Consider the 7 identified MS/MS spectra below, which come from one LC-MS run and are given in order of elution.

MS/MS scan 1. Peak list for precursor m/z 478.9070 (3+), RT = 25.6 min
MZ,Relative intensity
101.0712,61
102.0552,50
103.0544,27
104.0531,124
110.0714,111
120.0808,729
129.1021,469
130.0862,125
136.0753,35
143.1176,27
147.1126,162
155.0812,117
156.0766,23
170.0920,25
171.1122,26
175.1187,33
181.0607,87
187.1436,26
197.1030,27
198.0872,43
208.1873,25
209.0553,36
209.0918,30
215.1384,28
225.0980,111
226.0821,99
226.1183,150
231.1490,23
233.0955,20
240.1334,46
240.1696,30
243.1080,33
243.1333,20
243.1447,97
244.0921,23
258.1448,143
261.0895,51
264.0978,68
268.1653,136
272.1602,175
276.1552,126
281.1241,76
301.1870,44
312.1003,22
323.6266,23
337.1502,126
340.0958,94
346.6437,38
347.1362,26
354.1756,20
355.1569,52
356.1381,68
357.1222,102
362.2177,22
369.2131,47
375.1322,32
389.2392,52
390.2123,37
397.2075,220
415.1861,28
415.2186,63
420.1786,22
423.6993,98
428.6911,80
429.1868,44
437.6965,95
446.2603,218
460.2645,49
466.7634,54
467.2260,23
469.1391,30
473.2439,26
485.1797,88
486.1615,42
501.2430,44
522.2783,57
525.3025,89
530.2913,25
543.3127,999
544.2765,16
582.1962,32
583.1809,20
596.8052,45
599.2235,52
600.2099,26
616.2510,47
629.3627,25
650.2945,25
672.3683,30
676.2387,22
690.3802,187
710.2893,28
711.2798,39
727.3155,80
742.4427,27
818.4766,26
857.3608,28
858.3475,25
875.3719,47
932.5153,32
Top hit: QNMENKFPGLEK, probability 99%
PTMs: none | Chemical formula: C62H99N17O20S | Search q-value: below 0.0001
Matched peaks: 101.0712 is a1 | 102.0552 is immonium E | 104.0531 is immonium M | 120.0808 is immonium F | 129.1021 is y1-H2O | 130.0862 is y1-NH3 | 143.1176 is int(GL-CO) | 147.1126 is y1 | 155.0812 is int(PG) | 171.1122 is int(GL) | 215.1384 is int(LE-CO) | 225.0980 is b2-H2O | 226.0821 is b2-NH3 | 233.0955 is int(ME-CO) | 243.1080 is b2 | 243.1333 is int(LE) | 243.1447 is int(NK) | 244.0921 is int(EN) | 258.1448 is y2-H2O | 261.0895 is int(ME) | 268.1653 is int(PGL) | 272.1602 is y5^2 | 276.1552 is y2 | 356.1381 is b3-H2O | 357.1222 is b3-NH3 | 375.1322 is int(NME) | 389.2392 is y3 | 390.2123 is int(NKF) | 397.2075 is int(PGLE) | 437.6965 is b7-H2O^2 | 446.2603 is y4 | 466.7634 is y8^2 | 485.1797 is b4-H2O | 486.1615 is b4-NH3 | 522.2783 is y9-H2O^2 | 525.3025 is y5-H2O | 543.3127 is y5 | 596.8052 is y10^2 | 599.2235 is b5-H2O | 600.2099 is b5-NH3 | 672.3683 is y6-H2O | 690.3802 is y6 | 727.3155 is b6-H2O | 818.4766 is y7 | 875.3719 is b7-NH3 | 932.5153 is y8

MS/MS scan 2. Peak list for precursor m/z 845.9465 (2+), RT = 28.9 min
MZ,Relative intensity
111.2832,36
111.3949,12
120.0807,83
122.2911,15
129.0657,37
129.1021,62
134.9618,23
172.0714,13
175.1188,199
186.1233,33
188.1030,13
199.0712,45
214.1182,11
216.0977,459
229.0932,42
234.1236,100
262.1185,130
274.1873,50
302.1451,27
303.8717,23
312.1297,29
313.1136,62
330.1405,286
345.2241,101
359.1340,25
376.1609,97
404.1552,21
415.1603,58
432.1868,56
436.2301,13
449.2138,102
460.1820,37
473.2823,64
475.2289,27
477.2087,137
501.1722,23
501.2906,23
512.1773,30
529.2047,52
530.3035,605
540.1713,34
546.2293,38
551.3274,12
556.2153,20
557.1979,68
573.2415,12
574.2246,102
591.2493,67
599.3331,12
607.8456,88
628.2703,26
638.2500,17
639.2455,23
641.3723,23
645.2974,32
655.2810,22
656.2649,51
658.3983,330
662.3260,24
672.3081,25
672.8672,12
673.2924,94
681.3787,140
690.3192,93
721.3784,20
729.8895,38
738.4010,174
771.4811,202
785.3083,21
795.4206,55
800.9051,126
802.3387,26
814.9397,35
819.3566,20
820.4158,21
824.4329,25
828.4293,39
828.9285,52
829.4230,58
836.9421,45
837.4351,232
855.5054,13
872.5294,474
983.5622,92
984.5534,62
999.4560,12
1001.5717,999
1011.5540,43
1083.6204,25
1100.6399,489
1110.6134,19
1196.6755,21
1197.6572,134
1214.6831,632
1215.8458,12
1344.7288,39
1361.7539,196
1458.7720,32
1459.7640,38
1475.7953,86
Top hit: TNNFNVETLKGQAVR, probability 99%
PTMs: none | Chemical formula: C72H119N23O24 | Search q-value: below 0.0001
Matched peaks: 120.0807 is immonium F | 175.1188 is y1 | 186.1233 is int(KG) | 188.1030 is a2 | 199.0712 is b2-NH3 | 214.1182 is int(NV) | 216.0977 is b2 | 229.0932 is int(NN) | 234.1236 is int(NF-CO) | 262.1185 is int(NF) | 274.1873 is y2 | 302.1451 is a3 | 312.1297 is b3-H2O | 313.1136 is b3-NH3 | 330.1405 is b3 | 345.2241 is y3 | 376.1609 is int(NNF) | 449.2138 is a4 | 460.1820 is b4-NH3 | 473.2823 is y4 | 475.2289 is int(NFNV) | 477.2087 is b4 | 501.2906 is y9^2 | 530.3035 is y5 | 573.2415 is b5-H2O | 574.2246 is b5-NH3 | 591.2493 is b5 | 599.3331 is y11-NH3^2 | 607.8456 is y11^2 | 641.3723 is y6-NH3 | 658.3983 is y6 | 662.3260 is a6 | 672.3081 is b6-H2O | 672.8672 is y12-NH3^2 | 673.2924 is b6-NH3 | 681.3787 is y12^2 | 690.3192 is b6 | 729.8895 is y13-NH3^2 | 738.4010 is y13^2 | 771.4811 is y7 | 795.4206 is y14^2 | 802.3387 is b7-NH3 | 819.3566 is b7 | 836.9421 is p-H2O^2 | 837.4351 is p-NH3^2 | 855.5054 is y8-NH3 | 872.5294 is y8 | 983.5622 is y9-H2O | 984.5534 is y9-NH3 | 1001.5717 is y9 | 1083.6204 is y10-NH3 | 1100.6399 is y10 | 1196.6755 is y11-H2O | 1197.6572 is y11-NH3 | 1214.6831 is y11 | 1344.7288 is y12-NH3 | 1361.7539 is y12 | 1458.7720 is y13-NH3 | 1459.7640 is y13-NH3 iso1 | 1475.7953 is y13

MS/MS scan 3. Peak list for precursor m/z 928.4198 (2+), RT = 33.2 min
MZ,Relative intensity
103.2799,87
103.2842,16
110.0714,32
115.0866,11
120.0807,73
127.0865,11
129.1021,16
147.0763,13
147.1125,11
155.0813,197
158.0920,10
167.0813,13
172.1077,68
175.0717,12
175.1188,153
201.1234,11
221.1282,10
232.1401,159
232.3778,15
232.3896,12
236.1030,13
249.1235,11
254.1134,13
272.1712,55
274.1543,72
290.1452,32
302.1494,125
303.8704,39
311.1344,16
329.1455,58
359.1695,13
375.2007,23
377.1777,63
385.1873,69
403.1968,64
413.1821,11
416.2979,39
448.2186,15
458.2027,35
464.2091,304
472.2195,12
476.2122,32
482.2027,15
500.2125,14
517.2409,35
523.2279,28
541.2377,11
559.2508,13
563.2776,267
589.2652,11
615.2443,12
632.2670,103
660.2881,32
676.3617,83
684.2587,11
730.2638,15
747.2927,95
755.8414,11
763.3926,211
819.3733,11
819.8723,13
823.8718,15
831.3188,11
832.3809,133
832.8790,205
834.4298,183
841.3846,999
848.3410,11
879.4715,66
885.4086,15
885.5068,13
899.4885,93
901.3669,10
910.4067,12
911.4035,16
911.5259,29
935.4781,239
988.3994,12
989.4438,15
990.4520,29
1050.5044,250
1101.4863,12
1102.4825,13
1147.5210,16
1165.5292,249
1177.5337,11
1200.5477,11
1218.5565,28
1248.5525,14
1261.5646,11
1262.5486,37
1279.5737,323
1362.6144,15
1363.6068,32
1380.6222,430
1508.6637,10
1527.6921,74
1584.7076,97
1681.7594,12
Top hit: SSPGFTNDDTASIVSSDR, probability 99%
PTMs: none | Chemical formula: C75H118N22O33 | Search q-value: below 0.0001
Matched peaks: 120.0807 is immonium F | 127.0865 is int(PG-CO) | 147.0763 is a2 | 155.0813 is int(PG) | 158.0920 is y1-NH3 | 175.0717 is b2 | 175.1188 is y1 | 201.1234 is int(SI) | 221.1282 is int(FT-CO) | 249.1235 is int(FT) | 254.1134 is b3-H2O | 290.1452 is y2 | 302.1494 is int(PGF) | 311.1344 is b4-H2O | 329.1455 is b4 | 359.1695 is y3-H2O | 377.1777 is y3 | 403.1968 is int(PGFT) | 448.2186 is a5 | 458.2027 is b5-H2O | 464.2091 is y4 | 476.2122 is b5 | 517.2409 is y10-NH3^2 | 559.2508 is b6-H2O | 563.2776 is y5 | 632.2670 is int(PGFTND) | 676.3617 is y6 | 755.8414 is y14-NH3^2 | 763.3926 is y7 | 832.3809 is y16-H2O^2 | 832.8790 is y16-NH3^2 | 834.4298 is y8 | 841.3846 is y16^2 | 935.4781 is y9 | 1050.5044 is y10 | 1147.5210 is y11-H2O | 1165.5292 is y11 | 1261.5646 is y12-H2O | 1262.5486 is y12-NH3 | 1279.5737 is y12 | 1362.6144 is y13-H2O | 1363.6068 is y13-NH3 | 1380.6222 is y13 | 1527.6921 is y14 | 1584.7076 is y15 | 1681.7594 is y16

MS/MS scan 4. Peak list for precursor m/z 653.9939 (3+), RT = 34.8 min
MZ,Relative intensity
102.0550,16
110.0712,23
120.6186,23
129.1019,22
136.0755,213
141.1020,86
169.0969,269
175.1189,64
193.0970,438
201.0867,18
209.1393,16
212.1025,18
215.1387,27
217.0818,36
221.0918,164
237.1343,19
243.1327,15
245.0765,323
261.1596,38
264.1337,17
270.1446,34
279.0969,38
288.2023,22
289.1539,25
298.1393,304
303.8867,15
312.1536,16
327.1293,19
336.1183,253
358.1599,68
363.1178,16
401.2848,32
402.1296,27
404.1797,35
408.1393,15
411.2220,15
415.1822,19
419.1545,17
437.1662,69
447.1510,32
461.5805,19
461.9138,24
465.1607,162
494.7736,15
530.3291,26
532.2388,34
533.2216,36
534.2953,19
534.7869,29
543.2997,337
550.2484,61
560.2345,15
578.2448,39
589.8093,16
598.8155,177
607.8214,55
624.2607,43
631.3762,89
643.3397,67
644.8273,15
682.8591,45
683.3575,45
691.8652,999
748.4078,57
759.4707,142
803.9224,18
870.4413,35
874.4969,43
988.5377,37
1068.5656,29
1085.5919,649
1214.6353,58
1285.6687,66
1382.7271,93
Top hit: GYDEIPAEPNDKTEILR, probability 99%
PTMs: none | Chemical formula: C85H134N22O31 | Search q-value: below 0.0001
Matched peaks: 102.0550 is immonium E | 136.0755 is immonium Y | 141.1020 is int(PA-CO) | 169.0969 is int(PA) | 175.1189 is y1 | 193.0970 is a2 | 201.0867 is int(AE) | 212.1025 is int(PN) | 215.1387 is int(EI-CO) | 217.0818 is int(DE-CO) | 221.0918 is b2 | 243.1327 is int(EI) | 245.0765 is int(DE) | 279.0969 is int(YD) | 288.2023 is y2 | 298.1393 is int(PAE) | 327.1293 is int(PND) | 336.1183 is b3 | 358.1599 is int(DEI) | 401.2848 is y3 | 408.1393 is int(YDE) | 411.2220 is int(EIPA) | 437.1662 is a4 | 447.1510 is b4-H2O | 465.1607 is b4 | 494.7736 is y8^2 | 530.3291 is y4 | 534.2953 is y9-H2O^2 | 534.7869 is y9-NH3^2 | 543.2997 is y9^2 | 550.2484 is a5 | 560.2345 is b5-H2O | 578.2448 is b5 | 598.8155 is y10-H2O^2 | 607.8214 is y10^2 | 624.2607 is int(PAEPND) | 631.3762 is y5 | 643.3397 is y11^2 | 682.8591 is y12-H2O^2 | 683.3575 is y12-NH3^2 | 691.8652 is y12^2 | 748.4078 is y13^2 | 759.4707 is y6 | 803.9224 is y14-H2O^2 | 870.4413 is y15^2 | 874.4969 is y7 | 988.5377 is y8 | 1068.5656 is y9-NH3 | 1085.5919 is y9 | 1214.6353 is y10 | 1285.6687 is y11 | 1382.7271 is y12

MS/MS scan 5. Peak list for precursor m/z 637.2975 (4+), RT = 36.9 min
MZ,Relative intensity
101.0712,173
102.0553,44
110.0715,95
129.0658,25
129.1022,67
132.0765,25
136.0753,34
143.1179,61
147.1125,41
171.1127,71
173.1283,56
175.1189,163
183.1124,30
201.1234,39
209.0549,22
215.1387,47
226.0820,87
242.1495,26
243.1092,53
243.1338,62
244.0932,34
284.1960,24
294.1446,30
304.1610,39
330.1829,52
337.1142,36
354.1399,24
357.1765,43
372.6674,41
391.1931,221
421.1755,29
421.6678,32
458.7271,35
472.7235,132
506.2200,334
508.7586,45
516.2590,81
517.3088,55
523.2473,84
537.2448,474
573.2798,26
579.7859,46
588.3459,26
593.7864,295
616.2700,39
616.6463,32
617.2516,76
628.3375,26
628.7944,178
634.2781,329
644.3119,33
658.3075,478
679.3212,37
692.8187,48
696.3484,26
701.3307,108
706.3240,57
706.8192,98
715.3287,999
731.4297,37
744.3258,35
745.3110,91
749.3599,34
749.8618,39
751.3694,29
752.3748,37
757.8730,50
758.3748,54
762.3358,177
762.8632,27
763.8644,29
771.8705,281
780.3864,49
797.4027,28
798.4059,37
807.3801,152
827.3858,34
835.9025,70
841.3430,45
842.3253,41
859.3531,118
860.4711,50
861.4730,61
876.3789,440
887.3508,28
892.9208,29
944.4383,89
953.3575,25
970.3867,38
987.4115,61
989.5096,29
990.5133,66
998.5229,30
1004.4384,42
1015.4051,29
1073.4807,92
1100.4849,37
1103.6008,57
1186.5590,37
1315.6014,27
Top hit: MRLDYQHEIENLQNQQDSER, probability 99%
PTMs: none | Chemical formula: C104H164N34O39S | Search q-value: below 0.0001
Matched peaks: 101.0712 is immonium Q | 102.0553 is immonium E | 110.0715 is immonium H | 136.0753 is immonium Y | 175.1189 is y1 | 215.1387 is int(EI-CO) | 226.0820 is int(EN-H2O) | 242.1495 is int(LQ) | 243.1092 is int(QN) | 243.1338 is int(EI) | 244.0932 is int(EN) | 304.1610 is y2 | 357.1765 is int(IEN) | 372.6674 is y6-H2O^2 | 391.1931 is y3 | 472.7235 is b7^2 | 506.2200 is y4 | 516.2590 is b4 | 537.2448 is b8^2 | 593.7864 is b9^2 | 616.2700 is y5-H2O | 617.2516 is y5-NH3 | 634.2781 is y5 | 658.3075 is b10^2 | 679.3212 is b5 | 706.3240 is b11-H2O^2 | 706.8192 is b11-NH3^2 | 715.3287 is b11^2 | 744.3258 is y6-H2O | 745.3110 is y6-NH3 | 762.3358 is y6 | 762.8632 is b12-H2O^2 | 771.8705 is b12^2 | 807.3801 is b6 | 827.3858 is b13-NH3^2 | 835.9025 is b13^2 | 859.3531 is y7-NH3 | 876.3789 is y7 | 892.9208 is b14^2 | 944.4383 is b7 | 987.4115 is y8-NH3 | 1004.4384 is y8 | 1073.4807 is b8 | 1100.4849 is y9-NH3 | 1186.5590 is b9 | 1315.6014 is b10

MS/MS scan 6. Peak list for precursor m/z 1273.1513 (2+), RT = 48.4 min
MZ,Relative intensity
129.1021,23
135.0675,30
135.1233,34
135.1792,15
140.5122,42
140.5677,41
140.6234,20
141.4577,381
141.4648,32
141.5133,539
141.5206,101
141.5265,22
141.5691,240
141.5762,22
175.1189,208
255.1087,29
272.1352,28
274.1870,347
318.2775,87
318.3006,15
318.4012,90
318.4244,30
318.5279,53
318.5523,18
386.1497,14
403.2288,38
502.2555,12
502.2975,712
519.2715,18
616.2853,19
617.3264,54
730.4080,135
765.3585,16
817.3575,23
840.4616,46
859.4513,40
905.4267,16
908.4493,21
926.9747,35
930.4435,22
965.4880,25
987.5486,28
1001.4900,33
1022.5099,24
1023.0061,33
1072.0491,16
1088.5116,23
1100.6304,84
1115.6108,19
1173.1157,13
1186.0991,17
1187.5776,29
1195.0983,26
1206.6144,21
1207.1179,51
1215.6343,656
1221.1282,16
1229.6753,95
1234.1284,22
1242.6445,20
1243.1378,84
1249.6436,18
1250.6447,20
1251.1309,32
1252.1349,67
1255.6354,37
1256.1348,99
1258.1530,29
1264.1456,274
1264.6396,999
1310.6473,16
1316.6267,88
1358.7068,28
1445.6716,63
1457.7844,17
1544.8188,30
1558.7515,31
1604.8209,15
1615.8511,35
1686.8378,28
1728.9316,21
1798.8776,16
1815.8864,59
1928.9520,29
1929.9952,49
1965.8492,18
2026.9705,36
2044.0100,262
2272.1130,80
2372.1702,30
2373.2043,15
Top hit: DRMVNSNLASVEELKEIDVEVR, probability 99%
PTMs: none | Chemical formula: C106H181N31O39S | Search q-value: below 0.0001
Matched peaks: 175.1189 is y1 | 255.1087 is b2-NH3 | 272.1352 is b2 | 274.1870 is y2 | 386.1497 is b3-NH3 | 403.2288 is y3 | 502.2975 is y4 | 616.2853 is b5 | 617.3264 is y5 | 730.4080 is y6 | 817.3575 is b7 | 859.4513 is y7 | 908.4493 is b16^2 | 930.4435 is b8 | 987.5486 is y8 | 1001.4900 is b9 | 1022.5099 is b18^2 | 1023.0061 is b18^2 iso1 | 1072.0491 is b19^2 | 1088.5116 is b10 | 1100.6304 is y9 | 1186.0991 is b21^2 | 1187.5776 is b11 | 1206.6144 is y21-H2O^2 | 1207.1179 is y21-NH3^2 | 1215.6343 is y21^2 | 1229.6753 is y10 | 1264.1456 is p-H2O^2 | 1264.6396 is p-NH3^2 | 1316.6267 is b12 | 1358.7068 is y11 | 1445.6716 is b13 | 1457.7844 is y12 | 1544.8188 is y13 | 1558.7515 is b14 | 1615.8511 is y14 | 1686.8378 is b15 | 1728.9316 is y15 | 1798.8776 is b16-NH3 | 1815.8864 is b16 | 1928.9520 is b17 | 1929.9952 is y17 | 2026.9705 is b18-NH3 | 2044.0100 is b18 | 2272.1130 is b20

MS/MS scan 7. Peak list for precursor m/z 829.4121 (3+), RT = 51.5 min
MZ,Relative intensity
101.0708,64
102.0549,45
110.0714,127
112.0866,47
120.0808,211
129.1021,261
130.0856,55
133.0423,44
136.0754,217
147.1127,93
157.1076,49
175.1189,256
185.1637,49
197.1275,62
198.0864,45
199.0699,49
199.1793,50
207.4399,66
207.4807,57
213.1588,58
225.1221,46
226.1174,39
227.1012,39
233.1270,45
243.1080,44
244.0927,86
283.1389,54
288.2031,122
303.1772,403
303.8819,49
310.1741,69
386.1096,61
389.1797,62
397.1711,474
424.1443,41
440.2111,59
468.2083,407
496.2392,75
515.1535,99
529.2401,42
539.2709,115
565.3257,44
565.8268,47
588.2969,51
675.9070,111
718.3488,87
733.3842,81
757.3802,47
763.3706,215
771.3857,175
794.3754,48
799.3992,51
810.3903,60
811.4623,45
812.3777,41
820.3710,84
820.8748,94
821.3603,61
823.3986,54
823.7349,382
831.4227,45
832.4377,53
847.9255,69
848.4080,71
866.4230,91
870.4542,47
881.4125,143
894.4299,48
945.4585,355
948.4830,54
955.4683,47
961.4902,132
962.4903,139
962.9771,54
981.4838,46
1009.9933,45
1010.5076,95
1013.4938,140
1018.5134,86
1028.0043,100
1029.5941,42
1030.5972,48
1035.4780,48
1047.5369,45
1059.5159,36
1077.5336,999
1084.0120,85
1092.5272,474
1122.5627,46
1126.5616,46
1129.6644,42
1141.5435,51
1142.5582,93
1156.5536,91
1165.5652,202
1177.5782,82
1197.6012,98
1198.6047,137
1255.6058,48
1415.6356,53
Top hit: RFLC(+57.02)GVVEGFYGRPWVMEQR, probability 99%
PTMs: carbamidomethylation on C4 | Chemical formula: C113H168N32O28S2 | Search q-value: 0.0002
Matched peaks: 101.0708 is immonium Q | 102.0549 is immonium E | 112.0866 is immonium R-NH3 | 120.0808 is immonium F | 133.0423 is immonium C(cam) | 136.0754 is immonium Y | 157.1076 is y1-H2O | 175.1189 is y1 | 303.1772 is y2 | 733.3842 is b6 | 763.3706 is y12^2 | 771.3857 is b13^2 | 823.3986 is p-H2O^3 | 823.7349 is p-NH3^3 | 832.4377 is b7 | 848.4080 is y6 | 945.4585 is y7 | 955.4683 is y16^2 | 961.4902 is b8 | 962.4903 is b16^2 | 1018.5134 is b9 | 1028.0043 is b17^2 | 1035.4780 is y17^2 | 1084.0120 is b18-NH3^2 | 1092.5272 is b18^2 | 1141.5435 is y9-NH3 | 1156.5536 is b19^2

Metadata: Sample organism: Homo sapiens. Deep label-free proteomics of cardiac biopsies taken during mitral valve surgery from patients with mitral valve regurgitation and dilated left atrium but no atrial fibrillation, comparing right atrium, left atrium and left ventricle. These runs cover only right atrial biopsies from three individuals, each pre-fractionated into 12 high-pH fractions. Sample details: material: right atrium biopsy; clinical group: mitral valve regurgitation; fraction: 6. Digested with trypsin. Fragmentation by HCD; spectra measured on Q Exactive.